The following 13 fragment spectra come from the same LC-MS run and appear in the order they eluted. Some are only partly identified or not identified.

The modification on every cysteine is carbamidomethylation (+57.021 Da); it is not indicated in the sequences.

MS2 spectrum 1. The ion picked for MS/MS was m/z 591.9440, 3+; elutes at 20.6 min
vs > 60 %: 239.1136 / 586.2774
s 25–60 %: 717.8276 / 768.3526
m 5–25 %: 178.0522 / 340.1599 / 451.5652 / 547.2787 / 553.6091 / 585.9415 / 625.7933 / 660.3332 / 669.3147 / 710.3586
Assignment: THTAEKHFACNLCGK
Confidence: tentative
Matched peaks: 717.8276 (y12++) | 768.3526 (y13++) | 239.1136 (b2) | 340.1599 (b3) | 585.9415 (parent-H2O+++) | 586.2774 (parent-NH3+++)

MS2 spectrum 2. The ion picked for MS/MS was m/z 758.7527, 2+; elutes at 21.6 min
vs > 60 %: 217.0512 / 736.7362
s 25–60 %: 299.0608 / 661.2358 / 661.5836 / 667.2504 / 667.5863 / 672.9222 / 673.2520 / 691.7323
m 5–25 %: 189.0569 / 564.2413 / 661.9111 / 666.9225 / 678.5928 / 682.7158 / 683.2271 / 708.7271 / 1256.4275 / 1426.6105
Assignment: no confident match

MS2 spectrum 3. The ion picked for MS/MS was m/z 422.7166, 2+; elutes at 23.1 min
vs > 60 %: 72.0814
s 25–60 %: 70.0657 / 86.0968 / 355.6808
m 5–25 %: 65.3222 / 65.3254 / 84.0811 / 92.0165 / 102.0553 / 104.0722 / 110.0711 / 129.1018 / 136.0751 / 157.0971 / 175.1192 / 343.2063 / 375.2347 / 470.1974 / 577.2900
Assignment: unassigned

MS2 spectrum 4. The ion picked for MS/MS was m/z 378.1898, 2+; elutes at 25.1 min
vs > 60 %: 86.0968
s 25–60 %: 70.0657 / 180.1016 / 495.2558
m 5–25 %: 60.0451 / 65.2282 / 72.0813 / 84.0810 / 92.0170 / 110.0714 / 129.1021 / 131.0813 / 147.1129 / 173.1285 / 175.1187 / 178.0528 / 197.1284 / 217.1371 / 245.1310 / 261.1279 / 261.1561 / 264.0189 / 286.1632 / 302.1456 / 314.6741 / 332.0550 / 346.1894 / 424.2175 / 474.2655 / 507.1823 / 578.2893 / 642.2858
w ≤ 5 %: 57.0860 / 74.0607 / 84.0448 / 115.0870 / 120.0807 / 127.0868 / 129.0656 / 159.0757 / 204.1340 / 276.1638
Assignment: LM[Oxidation]AYGGK
Confidence: firm
Taxon: Mus musculus
Matched peaks: 147.1129 (y1) | 204.1340 (y2) | 261.1561 (y3) | 424.2175 (y4) | 495.2558 (y5) | 642.2858 (y6) | 261.1279 (b2) | 129.1021 (y1-H2O) | 578.2893 (y6-CH4SO) | 197.1284 (b2-CH4SO) | 346.1894 (parent-CH4SO++) | 84.0810 (K-NH3 immonium) | 86.0968 (L/I immonium)

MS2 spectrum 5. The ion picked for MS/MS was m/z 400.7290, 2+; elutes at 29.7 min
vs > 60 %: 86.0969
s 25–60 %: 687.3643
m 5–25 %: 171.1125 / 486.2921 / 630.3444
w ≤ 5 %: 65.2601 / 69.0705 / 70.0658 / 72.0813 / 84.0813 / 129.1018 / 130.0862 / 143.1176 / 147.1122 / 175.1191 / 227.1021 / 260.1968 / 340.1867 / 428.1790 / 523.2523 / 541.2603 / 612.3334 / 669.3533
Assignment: IGGSPEIK
Confidence: firm
Taxon: Mus musculus
Matched peaks: 147.1122 (y1) | 260.1968 (y2) | 486.2921 (y4) | 630.3444 (y6) | 687.3643 (y7) | 171.1125 (b2) | 541.2603 (b6) | 129.1018 (y1-H2O) | 130.0862 (y1-NH3) | 612.3334 (y6-H2O) | 669.3533 (y7-H2O) | 523.2523 (b6-H2O) | 143.1176 (a2) | 227.1021 (internal PE) | 340.1867 (internal PEI) | 70.0658 (P immonium) | 84.0813 (K-NH3 immonium) | 86.0969 (L/I immonium)

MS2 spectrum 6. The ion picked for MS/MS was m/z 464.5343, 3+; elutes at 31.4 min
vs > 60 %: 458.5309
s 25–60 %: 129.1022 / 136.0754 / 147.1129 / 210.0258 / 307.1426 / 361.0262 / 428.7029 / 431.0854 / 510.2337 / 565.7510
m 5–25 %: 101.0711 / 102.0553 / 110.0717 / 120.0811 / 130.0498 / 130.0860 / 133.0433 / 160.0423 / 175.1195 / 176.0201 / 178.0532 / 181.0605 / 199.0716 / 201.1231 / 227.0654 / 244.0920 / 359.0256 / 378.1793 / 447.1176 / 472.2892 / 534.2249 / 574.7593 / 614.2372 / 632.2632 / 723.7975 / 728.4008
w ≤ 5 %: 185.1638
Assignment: QDEYTRYECK
Confidence: firm
Taxon: Mus musculus
Matched peaks: 147.1129 (y1) | 307.1426 (y2) | 378.1793 (y5++) | 428.7029 (y6++) | 510.2337 (y7++) | 574.7593 (y8++) | 632.2632 (y9++) | 244.0920 (b2) | 129.1022 (y1-H2O) | 130.0860 (y1-NH3) | 565.7510 (y8-H2O++) | 227.0654 (b2-NH3) | 534.2249 (b8-H2O++) | 614.2372 (b9-H2O++) | 101.0711 (a1) | 458.5309 (parent-H2O+++) | 102.0553 (E immonium) | 133.0433 (C(cam) immonium) | 136.0754 (Y immonium)

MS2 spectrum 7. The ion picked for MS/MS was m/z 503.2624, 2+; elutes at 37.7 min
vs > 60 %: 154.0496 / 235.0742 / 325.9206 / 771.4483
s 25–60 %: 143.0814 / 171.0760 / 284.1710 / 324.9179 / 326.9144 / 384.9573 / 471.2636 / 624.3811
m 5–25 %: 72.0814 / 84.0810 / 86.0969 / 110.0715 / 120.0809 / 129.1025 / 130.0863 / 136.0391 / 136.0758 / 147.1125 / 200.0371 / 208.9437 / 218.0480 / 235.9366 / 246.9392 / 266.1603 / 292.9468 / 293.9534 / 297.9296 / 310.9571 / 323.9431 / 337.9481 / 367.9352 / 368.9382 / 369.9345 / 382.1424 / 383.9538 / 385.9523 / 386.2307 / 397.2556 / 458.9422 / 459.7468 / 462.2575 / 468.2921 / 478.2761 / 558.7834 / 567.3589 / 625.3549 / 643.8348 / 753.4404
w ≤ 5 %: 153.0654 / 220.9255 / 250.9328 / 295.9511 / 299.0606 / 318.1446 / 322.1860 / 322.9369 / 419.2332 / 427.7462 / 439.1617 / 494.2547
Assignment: SM[Oxidation]FGVAIHK
Confidence: firm
Taxon: Mus musculus
Matched peaks: 147.1125 (y1) | 284.1710 (y2) | 397.2556 (y3) | 468.2921 (y4) | 567.3589 (y5) | 624.3811 (y6) | 771.4483 (y7) | 386.2307 (y7++) | 459.7468 (y8++) | 235.0742 (b2) | 382.1424 (b3) | 439.1617 (b4) | 129.1025 (y1-H2O) | 130.0863 (y1-NH3) | 266.1603 (y2-H2O) | 427.7462 (y8-CH4SO++) | 171.0760 (b2-CH4SO) | 318.1446 (b3-CH4SO) | 471.2636 (parent-CH4SO++) | 494.2547 (parent-H2O++) | 322.1860 (internal AIH) | 72.0814 (V immonium) | 84.0810 (K-NH3 immonium) | 86.0969 (L/I immonium) | 110.0715 (H immonium) | 120.0809 (F immonium)

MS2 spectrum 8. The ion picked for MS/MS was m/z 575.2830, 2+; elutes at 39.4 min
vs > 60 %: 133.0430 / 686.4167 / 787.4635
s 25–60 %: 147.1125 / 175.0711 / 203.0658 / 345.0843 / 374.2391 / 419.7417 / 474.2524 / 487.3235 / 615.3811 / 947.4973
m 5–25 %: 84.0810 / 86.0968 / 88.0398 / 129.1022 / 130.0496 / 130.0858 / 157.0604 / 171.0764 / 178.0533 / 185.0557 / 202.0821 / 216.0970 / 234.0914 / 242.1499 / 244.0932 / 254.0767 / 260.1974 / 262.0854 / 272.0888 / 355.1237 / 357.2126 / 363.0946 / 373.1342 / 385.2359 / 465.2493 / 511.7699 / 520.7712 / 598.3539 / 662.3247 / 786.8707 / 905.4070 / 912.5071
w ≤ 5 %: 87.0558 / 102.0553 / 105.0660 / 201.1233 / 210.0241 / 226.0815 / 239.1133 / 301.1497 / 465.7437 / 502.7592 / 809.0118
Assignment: DSCTAQLNIK
Confidence: firm
Taxon: Mus musculus
Matched peaks: 147.1125 (y1) | 260.1974 (y2) | 374.2391 (y3) | 487.3235 (y4) | 615.3811 (y5) | 686.4167 (y6) | 787.4635 (y7) | 947.4973 (y8) | 474.2524 (y8++) | 203.0658 (b2) | 363.0946 (b3) | 129.1022 (y1-H2O) | 130.0858 (y1-NH3) | 357.2126 (y3-NH3) | 598.3539 (y5-NH3) | 465.2493 (y8-H2O++) | 185.0557 (b2-H2O) | 345.0843 (b3-H2O) | 88.0398 (a1) | 175.0711 (a2) | 234.0914 (internal CT-CO) | 242.1499 (internal QL) | 262.0854 (internal CT) | 301.1497 (internal TAQ) | 84.0810 (K-NH3 immonium) | 86.0968 (L/I immonium) | 87.0558 (N immonium) | 133.0430 (C(cam) immonium)

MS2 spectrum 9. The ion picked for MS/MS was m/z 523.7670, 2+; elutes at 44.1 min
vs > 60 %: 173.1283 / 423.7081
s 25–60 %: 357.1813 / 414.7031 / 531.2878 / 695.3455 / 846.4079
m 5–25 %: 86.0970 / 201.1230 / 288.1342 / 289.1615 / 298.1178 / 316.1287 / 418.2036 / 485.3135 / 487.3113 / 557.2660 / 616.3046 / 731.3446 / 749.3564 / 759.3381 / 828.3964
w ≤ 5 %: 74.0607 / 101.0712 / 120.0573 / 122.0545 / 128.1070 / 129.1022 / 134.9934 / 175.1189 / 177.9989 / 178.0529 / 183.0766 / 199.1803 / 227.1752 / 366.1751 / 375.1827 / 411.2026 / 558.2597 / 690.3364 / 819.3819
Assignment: no peptide assigned

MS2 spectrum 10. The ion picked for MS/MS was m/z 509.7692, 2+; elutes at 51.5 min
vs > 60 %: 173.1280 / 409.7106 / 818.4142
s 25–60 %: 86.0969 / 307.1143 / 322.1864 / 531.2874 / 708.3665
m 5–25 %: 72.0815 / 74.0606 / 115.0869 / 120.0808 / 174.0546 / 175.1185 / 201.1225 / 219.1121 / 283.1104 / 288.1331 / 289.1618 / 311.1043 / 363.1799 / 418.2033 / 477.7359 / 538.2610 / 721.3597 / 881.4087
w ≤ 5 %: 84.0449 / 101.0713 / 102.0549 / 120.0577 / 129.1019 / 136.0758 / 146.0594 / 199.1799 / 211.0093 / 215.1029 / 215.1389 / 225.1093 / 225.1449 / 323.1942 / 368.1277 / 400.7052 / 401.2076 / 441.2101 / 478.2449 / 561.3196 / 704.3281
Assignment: unknown

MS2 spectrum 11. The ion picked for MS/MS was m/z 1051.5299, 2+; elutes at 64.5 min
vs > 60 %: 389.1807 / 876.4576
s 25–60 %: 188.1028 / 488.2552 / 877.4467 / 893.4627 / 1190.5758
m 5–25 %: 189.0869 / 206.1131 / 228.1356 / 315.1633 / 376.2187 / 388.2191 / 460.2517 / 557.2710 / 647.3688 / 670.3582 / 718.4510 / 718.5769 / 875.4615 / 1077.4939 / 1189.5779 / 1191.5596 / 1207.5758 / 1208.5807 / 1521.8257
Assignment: unknown

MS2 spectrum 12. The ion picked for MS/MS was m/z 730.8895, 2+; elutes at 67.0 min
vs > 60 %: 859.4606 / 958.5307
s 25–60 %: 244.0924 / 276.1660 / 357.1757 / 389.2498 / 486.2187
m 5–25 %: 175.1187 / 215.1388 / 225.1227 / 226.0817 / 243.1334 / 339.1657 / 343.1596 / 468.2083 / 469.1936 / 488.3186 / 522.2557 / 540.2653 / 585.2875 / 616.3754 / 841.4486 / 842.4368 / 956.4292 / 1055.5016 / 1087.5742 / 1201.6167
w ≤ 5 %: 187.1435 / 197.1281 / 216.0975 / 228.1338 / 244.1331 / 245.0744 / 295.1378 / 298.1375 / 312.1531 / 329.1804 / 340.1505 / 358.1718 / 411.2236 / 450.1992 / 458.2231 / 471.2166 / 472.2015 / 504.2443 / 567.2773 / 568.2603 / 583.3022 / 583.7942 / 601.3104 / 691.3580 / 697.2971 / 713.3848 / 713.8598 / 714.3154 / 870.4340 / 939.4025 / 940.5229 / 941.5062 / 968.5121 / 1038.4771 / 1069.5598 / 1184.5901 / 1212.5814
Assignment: unassigned

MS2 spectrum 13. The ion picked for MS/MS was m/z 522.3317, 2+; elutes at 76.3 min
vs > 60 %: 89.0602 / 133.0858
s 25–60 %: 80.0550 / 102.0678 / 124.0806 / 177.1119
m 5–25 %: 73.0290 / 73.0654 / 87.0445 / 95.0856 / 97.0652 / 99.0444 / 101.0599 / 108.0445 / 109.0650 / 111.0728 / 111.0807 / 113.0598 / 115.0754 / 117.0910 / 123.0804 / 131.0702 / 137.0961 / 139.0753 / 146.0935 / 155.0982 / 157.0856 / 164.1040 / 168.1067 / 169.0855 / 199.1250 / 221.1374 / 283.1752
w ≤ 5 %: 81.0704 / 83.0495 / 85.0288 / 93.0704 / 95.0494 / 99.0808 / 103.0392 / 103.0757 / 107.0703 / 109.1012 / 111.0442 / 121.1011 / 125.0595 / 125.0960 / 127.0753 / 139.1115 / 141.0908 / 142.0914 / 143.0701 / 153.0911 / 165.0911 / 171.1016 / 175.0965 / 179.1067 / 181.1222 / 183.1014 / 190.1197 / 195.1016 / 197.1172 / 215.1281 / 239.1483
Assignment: no reliable match

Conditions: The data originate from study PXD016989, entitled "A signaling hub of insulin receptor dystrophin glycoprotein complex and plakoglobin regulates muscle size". Sample source (organism): Mus musculus. Recorded for this sample: extract: anion exchange (Resource Q) protein complex fraction, SDS-PAGE lane in-gel digest. The sample was digested using trypsin. Spectra were recorded on Q Exactive using HCD fragmentation.